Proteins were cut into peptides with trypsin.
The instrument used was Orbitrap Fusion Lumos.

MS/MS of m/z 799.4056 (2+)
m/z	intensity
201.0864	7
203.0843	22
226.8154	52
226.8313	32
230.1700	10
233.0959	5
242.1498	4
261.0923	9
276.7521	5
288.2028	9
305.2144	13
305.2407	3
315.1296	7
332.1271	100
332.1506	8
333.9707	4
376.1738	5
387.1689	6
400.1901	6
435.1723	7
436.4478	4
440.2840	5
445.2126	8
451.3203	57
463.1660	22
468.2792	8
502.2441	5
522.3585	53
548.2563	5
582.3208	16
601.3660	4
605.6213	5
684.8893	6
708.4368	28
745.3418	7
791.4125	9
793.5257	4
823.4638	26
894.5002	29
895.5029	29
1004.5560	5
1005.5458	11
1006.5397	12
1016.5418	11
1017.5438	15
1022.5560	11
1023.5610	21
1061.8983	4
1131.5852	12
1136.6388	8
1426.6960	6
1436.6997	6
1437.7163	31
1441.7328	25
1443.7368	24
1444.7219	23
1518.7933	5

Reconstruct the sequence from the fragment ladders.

Precursor record: m/z 799.4056 | charge 2+ | neutral mass 1596.797 Da.

Reading the y ions from the C-terminus, with water plus a proton (19.018) as the start:
y1 451.3203: +432.3025 = K(+304.21)
y2 522.3585: +71.0382 = A
y3 708.4368: +186.0783 = W
y4 823.4638: +115.0270 = D
y5 894.5002: +71.0364 = A
y6 1022.5560: +128.0558 = Q
Last y ion to whole peptide (MH+): 575.25 = a gap of unknown composition

Reading from the N-terminal end, the b series starts at a proton (1.007):
b2 203.0843: +202.0770 = a gap, perhaps A + M, or C + V, or D + S, or T + T
b3 332.1271: +129.0428 = E
b4 463.1660: +131.0389 = M

Given the precursor mass, the b ion at 463.1660 and the y ion at 1022.5560 break bonds that are 113.09 apart: L/I

What the steps support is (202.0770 Da)EMLQADWAK[+304.2071]; they leave the rest open. I and L are not distinguished.

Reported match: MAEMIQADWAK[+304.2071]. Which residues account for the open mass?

MA weighs 202.078, for the gap of 202.0770.
The peptide's calculated mass is 1596.796 Da.

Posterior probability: 99%
Ion assignments:
mz,ion
201.0864,int AE
203.0843,b2
233.0959,int EM-CO
242.1498,int IQ
261.0923,int EM
305.2144,intact tag
315.1296,int QAD
332.1271,b3
435.1723,a4
445.2126,int AEMI
451.3203,y1
463.1660,b4
522.3585,y2
708.4368,y3
823.4638,y4
894.5002,y5
895.5029,y5 iso1
1004.5560,y6-H2O
1022.5560,y6